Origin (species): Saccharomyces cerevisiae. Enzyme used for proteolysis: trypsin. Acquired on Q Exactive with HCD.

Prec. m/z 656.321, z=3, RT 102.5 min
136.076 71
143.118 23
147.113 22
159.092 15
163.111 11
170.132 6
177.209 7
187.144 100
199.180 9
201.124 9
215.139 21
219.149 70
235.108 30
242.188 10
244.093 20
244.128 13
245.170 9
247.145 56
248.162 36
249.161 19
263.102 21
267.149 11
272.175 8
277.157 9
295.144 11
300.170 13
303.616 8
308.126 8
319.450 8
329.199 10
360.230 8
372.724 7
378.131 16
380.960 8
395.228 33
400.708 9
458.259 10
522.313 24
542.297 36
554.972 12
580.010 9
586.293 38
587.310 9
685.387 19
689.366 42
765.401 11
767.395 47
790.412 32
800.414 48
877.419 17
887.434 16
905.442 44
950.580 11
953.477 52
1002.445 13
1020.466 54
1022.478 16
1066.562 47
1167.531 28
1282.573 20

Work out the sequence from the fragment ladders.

In neutral form, the 3+ precursor at m/z 656.321 has a mass of 1965.941 Da.

For the y series, read from the C-terminus and start from water plus a proton (19.018):
y1 147.113: +128.095 = K
y2 248.162: +101.049 = T
y3 395.228: +147.066 = F
y4 542.297: +147.069 = F
y5 689.366: +147.069 = F
y6 790.412: +101.046 = T
y7 905.442: +115.030 = D
y8 1020.466: +115.024 = D
y9 1167.531: +147.065 = F
y10 1282.573: +115.042 = D
MH+ exceeds the last y ion by 684.38, corresponding to a gap of unknown composition

b-ion series, N-terminus onward, starting at 1.007 (a proton):
b2 215.139: +214.132 = perhaps L/I + T (order unknown)
b4 458.259: +243.120 = perhaps D + K, or G + W, or R + S (order unknown)
b6 685.387: +227.128 = perhaps A + R, or L/I + N, or Q + V (order unknown)
b7 800.414: +115.027 = D

Putting the steps together: [214.132][243.120][227.128]DFDDTFFFTK. This is not a full sequence.

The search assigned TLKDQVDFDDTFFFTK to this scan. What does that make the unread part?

- TL: calculated 214.132, observed 214.132
- KD: calculated 243.122, observed 243.120
- QV: calculated 227.127, observed 227.128
Calculated mass 1965.936 Da; observed 1965.941 Da.

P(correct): 0.99
Annotation:
- a(2), 187.144
- y(8), 1020.466
- b(7), 800.414
- y(7), 905.442
- y(5), 689.366
- y(4), 542.297
- y(2), 248.162
- y(3), 395.228
- y(6), 790.412
- int DF-CO, 235.108
- y(9), 1167.531
- y(1), 147.113
- b(2), 215.139
- int DF, 263.102
- y(10), 1282.573
- int DQ, 244.093
- b(6), 685.387
- int DFD, 378.131
- y(7)-H2O, 887.434
- int KD, 244.128
- int FF, 295.144
- int FF-CO, 267.149
- int LK, 242.188
- b(4), 458.259
- b(7)++, 400.708